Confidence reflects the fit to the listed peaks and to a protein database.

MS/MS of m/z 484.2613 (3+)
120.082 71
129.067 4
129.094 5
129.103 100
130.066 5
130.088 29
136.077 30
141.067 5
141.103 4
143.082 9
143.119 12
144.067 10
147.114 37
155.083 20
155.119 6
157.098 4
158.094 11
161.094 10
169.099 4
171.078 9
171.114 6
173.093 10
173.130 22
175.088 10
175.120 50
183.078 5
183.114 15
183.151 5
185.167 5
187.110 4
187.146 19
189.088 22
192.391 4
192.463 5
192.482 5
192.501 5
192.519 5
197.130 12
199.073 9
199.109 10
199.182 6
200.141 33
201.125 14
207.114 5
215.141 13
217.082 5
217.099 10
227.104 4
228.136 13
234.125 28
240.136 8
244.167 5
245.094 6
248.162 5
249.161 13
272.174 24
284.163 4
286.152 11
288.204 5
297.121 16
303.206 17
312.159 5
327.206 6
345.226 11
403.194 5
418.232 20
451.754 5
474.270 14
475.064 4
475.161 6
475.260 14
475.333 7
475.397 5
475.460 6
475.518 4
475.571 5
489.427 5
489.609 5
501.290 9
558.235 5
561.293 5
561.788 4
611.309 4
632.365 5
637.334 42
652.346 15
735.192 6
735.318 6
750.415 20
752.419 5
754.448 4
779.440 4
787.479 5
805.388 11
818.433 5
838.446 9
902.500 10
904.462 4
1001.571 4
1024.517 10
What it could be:
* NFSTVDIQKN(deam)GVK - 99%
Formula: C63H103N17O22 | Calculated monoisotopic mass: 1449.7464 Da | Precursor mass error: +10.8 ppm | Backbone bonds with an ion: 6 of 12 | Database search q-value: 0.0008 | From protein: DNA mismatch repair protein Msh2 (MSH2, P43246) | Species: Homo sapiens | Residues whose order the peaks leave open: N1-T4, I7-K9, G11-V12
What each peak is:
- 120.08: immonium F
- 129.10: y1-H2O
- 130.09: y1-NH3
- 147.11: y1
- 234.13: a2
- 245.09: b2-NH3
- 303.21: y3
- 418.23: y4
- 451.75: y8(2+)
- 501.29: y9(2+)
- 787.48: y7
- 902.50: y8
- 1001.57: y9

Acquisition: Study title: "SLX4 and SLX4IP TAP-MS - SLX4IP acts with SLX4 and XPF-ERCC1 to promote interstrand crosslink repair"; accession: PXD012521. The specimen is from Homo sapiens. Recorded for this sample: strain: HEK293T; material: cells; treatment: untreated; extract: tandem affinity purification (streptavidin and S-protein beads). Proteins were cut into peptides with trypsin. How were the spectra acquired? On Q Exactive, using HCD.